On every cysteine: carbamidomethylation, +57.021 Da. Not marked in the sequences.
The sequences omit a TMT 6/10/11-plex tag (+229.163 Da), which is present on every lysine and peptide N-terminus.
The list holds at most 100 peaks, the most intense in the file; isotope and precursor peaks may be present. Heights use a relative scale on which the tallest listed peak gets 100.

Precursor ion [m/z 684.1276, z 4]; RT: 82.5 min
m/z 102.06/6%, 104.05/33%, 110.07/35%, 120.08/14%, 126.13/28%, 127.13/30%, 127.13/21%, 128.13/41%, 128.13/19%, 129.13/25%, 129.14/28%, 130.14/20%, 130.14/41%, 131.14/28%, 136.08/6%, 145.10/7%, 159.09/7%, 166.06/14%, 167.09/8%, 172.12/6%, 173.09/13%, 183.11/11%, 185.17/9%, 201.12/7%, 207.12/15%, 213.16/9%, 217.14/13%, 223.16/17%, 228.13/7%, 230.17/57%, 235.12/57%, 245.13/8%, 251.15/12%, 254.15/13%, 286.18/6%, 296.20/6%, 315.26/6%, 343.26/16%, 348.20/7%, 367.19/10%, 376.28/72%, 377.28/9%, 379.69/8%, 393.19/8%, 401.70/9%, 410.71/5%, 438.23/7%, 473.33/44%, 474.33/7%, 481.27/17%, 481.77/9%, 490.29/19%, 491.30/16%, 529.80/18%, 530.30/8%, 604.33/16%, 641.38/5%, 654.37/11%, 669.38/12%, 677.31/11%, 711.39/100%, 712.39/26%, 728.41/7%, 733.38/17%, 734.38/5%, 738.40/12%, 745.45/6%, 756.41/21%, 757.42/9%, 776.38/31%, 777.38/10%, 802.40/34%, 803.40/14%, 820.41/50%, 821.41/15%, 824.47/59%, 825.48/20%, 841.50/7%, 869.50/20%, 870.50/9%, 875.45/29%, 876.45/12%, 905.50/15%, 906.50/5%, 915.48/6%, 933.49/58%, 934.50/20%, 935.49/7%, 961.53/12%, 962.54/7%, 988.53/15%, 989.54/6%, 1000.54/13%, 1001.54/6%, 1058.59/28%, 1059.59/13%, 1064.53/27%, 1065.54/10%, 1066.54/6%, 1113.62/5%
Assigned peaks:
y1	376.28
y2	491.30
y3	654.37
y4	711.39
y5	824.47
y6	961.53
y6++	481.27
y7	1058.59
y7++	529.80
b1	343.26
b2	490.29
b3	604.33
b4	733.38
b5	820.41
b6	933.49
b7	1064.53
b4-CH4SO	669.38
b5-CH4SO	756.41
b5-H2O	802.40
b6-CH4SO	869.50
b6-H2O	915.48
b7-CH4SO	1000.54
b8-CH4SO	1113.62
a1	315.26
a6	905.50
TA-CO internal	145.10
TA internal	173.09
SL-H2O internal	183.11
LV-CO internal	185.17
SL internal	201.12
PH-CO internal	207.12
LV internal	213.16
LM-CO internal	217.14
HI-CO internal	223.16
LN internal	228.13
PH internal	235.12
LM internal	245.13
HI internal	251.15
TAL internal	286.18
PHI internal	348.20
imm E	102.06
imm M	104.05
imm H	110.07
imm Y	136.08
intact tag	230.17
reporter	126.13
reporter	127.13
reporter	127.13
reporter	128.13
reporter	128.13
reporter	129.13
reporter	129.14
reporter	130.14
reporter	130.14
reporter	131.14
y1 isotope	377.28
y6++ isotope	481.77
y7++ isotope	530.30
y4 isotope	712.39
b4 isotope	734.38
b5-CH4SO isotope	757.42
b5-H2O isotope	803.40
b5 isotope	821.41
y5 isotope	825.48
b6-CH4SO isotope	870.50
a6 isotope	906.50
b6 isotope	934.50
y6 isotope	962.54
b7-CH4SO isotope	1001.54
y7 isotope	1059.59
b7 isotope	1065.54
b7 2nd isotope	1066.54
Interpretation: LM[Oxidation]NESLMLVTALNPHIGYDK, 99%
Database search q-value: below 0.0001
Measured neutral mass: 2732.481 Da
Order not shown by the fragments: L8-N13

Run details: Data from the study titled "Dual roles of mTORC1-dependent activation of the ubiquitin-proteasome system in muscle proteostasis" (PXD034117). Organism: Mus musculus. Experimental condition: material: skeletal muscle. Proteolysis was carried out with trypsin. Which instrument? Q Exactive HF.